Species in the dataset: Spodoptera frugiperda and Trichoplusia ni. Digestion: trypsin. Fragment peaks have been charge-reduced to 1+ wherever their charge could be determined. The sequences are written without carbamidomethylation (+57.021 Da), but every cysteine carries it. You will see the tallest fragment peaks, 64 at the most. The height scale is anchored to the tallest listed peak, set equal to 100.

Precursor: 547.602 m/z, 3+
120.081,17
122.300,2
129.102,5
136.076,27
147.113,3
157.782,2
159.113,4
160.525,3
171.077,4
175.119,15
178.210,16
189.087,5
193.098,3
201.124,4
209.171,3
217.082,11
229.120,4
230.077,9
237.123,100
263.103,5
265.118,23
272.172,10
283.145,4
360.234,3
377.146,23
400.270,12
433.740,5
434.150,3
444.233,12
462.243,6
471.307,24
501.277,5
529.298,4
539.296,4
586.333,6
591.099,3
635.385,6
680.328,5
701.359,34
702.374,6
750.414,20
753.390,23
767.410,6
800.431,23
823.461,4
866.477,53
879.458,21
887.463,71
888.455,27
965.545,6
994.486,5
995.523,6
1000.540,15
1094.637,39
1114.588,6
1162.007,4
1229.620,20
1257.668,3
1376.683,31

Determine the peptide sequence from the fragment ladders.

The neutral mass of the precursor (m/z 547.602, 3+) is 1639.784 Da.

y-ion series, C-terminus onward, starting at 19.018 (water plus a proton):
y1 175.119: +156.101 = R
y3 400.270: +225.151 = a gap consistent with K + P
y4 471.307: +71.037 = A
y5 586.333: +115.026 = D
y6 701.359: +115.026 = D
y7 800.431: +99.072 = V
y8 887.463: +87.032 = S
y9 1000.540: +113.077 = L/I
y10 1114.588: +114.048 = N
y11 1229.620: +115.032 = D
y12 1376.683: +147.063 = F
Last y ion to whole peptide (MH+): 264.11 = a gap consistent with T + Y

The steps fix [gap 264.11]FDNLSVDDA[gap 225.151]R, where a mass stands for residues that they leave open. I and L are not distinguished.

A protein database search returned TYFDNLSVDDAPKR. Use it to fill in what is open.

264.11: TY, 264.111 by calculation
225.151: PK, 225.148 by calculation
The whole peptide comes to 1639.784 Da, against 1639.784 measured.

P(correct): 0.99
Assigned peaks: y1 (175.119), y3 (400.270), y4 (471.307), y5 (586.333), y6 (701.359), y7 (800.431), y8 (887.463), y8 2+ (444.233), y9 (1000.540), y10 (1114.588), y11 (1229.620), y12 (1376.683), b2 (265.118), y12-NH3 2+ (680.328), a2 (237.123), internal LS (201.124), internal DN (230.077), internal FD (263.103), internal FDN (377.146), F immonium (120.081), Y immonium (136.076)